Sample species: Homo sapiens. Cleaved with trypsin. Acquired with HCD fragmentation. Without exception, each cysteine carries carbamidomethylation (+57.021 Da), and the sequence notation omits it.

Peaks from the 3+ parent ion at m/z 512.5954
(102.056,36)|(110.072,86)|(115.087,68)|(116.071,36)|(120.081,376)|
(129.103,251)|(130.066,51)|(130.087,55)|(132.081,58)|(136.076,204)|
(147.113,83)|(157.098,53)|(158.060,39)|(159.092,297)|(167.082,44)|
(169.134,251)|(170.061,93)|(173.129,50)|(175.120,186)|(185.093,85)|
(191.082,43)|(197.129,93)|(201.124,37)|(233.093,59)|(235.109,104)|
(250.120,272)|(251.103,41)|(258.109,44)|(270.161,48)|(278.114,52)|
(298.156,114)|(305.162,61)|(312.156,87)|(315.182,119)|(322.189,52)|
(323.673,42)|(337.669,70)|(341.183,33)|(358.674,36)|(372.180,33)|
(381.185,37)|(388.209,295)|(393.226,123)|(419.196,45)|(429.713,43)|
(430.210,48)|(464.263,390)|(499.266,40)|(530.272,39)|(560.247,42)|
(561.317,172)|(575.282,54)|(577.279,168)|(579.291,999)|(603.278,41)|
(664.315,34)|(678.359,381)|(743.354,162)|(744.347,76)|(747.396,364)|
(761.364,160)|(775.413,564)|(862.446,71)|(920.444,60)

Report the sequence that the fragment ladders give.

The precursor at m/z 512.5954, charge 3+, has a neutral mass of 1534.764 Da.

Reading from the C-terminal end, the y series starts at water plus a proton (19.018):
y1 175.120: +156.102 = R
y2 322.189: +147.069 = F
y3 393.226: +71.037 = A
y4 464.263: +71.037 = A
y5 579.291: +115.028 = D
y6 678.359: +99.068 = V
y7 775.413: +97.054 = P
y8 862.446: +87.033 = S
From the final y ion to the full peptide (MH+): 673.33 = a gap of unknown composition

b series, read from the N-terminus, beginning at a proton (1.007):
b2 315.182: +314.175 = a gap (could be K + W, in either order)
b3 430.210: +115.028 = possibly D
b4 577.279: +147.069 = F
b6 761.364: +184.085 = a gap (could be P + S, in either order)

Across the two ladders, b 577.279 to the complement of y 862.446: 97.05 = P

Putting the steps together: [314.175 Da][115.028 Da]FPSPVDAAFR. This is not a full sequence.

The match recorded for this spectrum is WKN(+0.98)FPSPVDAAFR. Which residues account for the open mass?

The gap of 314.175 is WK, calculated 314.174.
The gap of 115.028 is N(+0.98), calculated 115.027.
Peptide mass: 1534.757 Da (calculated).

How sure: firm, 99%
Identified fragments: 579.291 -> y5, 775.413 -> y7, 464.263 -> y4, 678.359 -> y6, 120.081 -> imm(F), 159.092 -> imm(W), 388.209 -> y7^2, 169.134 -> internal PV-28, 175.120 -> y1, 577.279 -> b4, 743.354 -> b6-18, 761.364 -> b6, 393.226 -> y3, 315.182 -> b2, 298.156 -> b2-17, 197.129 -> internal PV, 312.156 -> internal PVD, 185.093 -> internal PS, 862.446 -> y8, 337.669 -> b5^2, 305.162 -> y2-17, 157.098 -> internal PS-28, 322.189 -> y2, 430.210 -> b3, 167.082 -> internal PS-18, 258.109 -> internal DAA, 429.713 -> b7^2, 560.247 -> b4-17, 381.185 -> b6^2, 372.180 -> b6-18^2